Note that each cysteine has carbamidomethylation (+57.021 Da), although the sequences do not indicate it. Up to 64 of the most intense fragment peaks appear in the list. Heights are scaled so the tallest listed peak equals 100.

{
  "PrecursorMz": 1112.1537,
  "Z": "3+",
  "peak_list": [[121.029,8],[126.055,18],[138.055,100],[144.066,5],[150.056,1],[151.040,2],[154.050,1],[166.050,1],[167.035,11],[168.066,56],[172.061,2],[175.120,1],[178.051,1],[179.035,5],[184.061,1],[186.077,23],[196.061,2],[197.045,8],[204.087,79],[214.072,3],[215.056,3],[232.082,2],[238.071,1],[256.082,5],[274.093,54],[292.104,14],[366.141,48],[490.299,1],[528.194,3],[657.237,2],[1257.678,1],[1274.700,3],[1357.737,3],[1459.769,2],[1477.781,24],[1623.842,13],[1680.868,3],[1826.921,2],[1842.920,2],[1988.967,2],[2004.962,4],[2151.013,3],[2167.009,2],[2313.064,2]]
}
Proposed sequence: EVIDTN(+2059.73)LTTLR, 90%
PTMs: an N-glycan of composition HexNAc4Hex5Fuc1NeuAc1 on N6 | Formula: C133H224N20O77 | Theoretical neutral mass: 3333.4227 Da | Share of listed intensity explained: 83% | Cleavages seen: 2 of 10 | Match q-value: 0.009 | From protein: Laminin subunit alpha-3 (LAMA3, Q16787) | Position in protein: 2260-2270 | Taxon: Homo sapiens | Precursor neutral mass: 3333.439 Da | Residues the ladder does not order: E1-L7, T8-L10
Fragment matches: 138.055 -> ox HexNAc fragment | 204.087 -> ox HexNAc | 168.066 -> ox HexNAc-2H2O | 274.093 -> ox NeuAc-H2O | 366.141 -> ox HexHexNAc | 1477.781 -> Y1 | 186.077 -> ox HexNAc-H2O | 292.104 -> ox NeuAc | 1623.842 -> Y1+Fuc | 144.066 -> ox HexNAc fragment | 2004.962 -> Y4 | 1680.868 -> Y2 | 528.194 -> ox Hex2HexNAc | 1274.700 -> Y0 | 1842.920 -> Y3 | 2167.009 -> Y5 | 1826.921 -> Y2+Fuc | 657.237 -> ox HexHexNAcNeuAc | 175.120 -> y1 | 490.299 -> y4

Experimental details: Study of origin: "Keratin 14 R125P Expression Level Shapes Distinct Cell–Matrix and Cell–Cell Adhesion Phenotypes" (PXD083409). In terms of species, the sample is from Homo sapiens. The sample: material: integrin adhesion complexes from keratinocytes; time: 72 h culture; extract: DTBP-crosslinked integrin adhesion complex isolation, in-gel trypsin digestion. The proteins were cleaved with trypsin. Instrument | Q Exactive HF.